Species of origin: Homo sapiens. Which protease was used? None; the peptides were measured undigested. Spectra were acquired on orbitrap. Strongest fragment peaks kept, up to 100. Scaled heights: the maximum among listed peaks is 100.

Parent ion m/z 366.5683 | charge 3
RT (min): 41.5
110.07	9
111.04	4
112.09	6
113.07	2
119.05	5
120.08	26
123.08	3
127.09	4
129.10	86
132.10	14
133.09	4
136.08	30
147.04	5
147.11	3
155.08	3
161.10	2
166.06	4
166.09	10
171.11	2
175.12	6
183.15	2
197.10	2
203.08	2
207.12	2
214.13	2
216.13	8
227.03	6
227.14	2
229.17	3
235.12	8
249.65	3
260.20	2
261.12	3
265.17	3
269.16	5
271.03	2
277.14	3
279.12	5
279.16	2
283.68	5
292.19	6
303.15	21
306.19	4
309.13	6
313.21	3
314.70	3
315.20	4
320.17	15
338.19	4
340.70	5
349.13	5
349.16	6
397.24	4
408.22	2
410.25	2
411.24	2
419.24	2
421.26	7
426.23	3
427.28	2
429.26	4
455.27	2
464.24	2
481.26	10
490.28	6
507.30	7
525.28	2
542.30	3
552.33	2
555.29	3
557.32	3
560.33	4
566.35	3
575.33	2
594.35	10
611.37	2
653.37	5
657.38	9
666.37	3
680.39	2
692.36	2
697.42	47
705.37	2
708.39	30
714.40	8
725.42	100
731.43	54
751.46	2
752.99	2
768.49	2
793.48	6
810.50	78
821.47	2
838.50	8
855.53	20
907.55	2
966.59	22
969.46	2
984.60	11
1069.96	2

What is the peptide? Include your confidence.
1) RRQGINLKL (confidence 0.99)

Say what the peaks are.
{"112.09": "imm. R-NH3", "132.10": "y1", "249.65": "b4++", "260.20": "y2", "292.19": "y5-NH3++", "306.19": "b5++", "313.21": "b2", "411.24": "b7-NH3++", "455.27": "RQGI internal", "481.26": "b4-NH3", "594.35": "b5-NH3", "611.37": "b5", "697.42": "a6", "708.39": "b6-NH3", "725.42": "b6", "810.50": "a7", "821.47": "b7-NH3", "838.50": "b7", "966.59": "b8"}

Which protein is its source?
Box C/D snoRNA protein 1 (ZNHIT6, Q9NWK9), residues 314 to 322.

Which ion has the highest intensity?
m/z 725.42 is due to b6, that is, the first 6 residues (RRQGIN), charge 1+.

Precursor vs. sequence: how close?
Theoretical m/z 366.5682; mass error +0.1 ppm.

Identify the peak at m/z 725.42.
Ion: b6. m/z: 725.42. Corresponds to the first 6 residues (RRQGIN), charge 1+.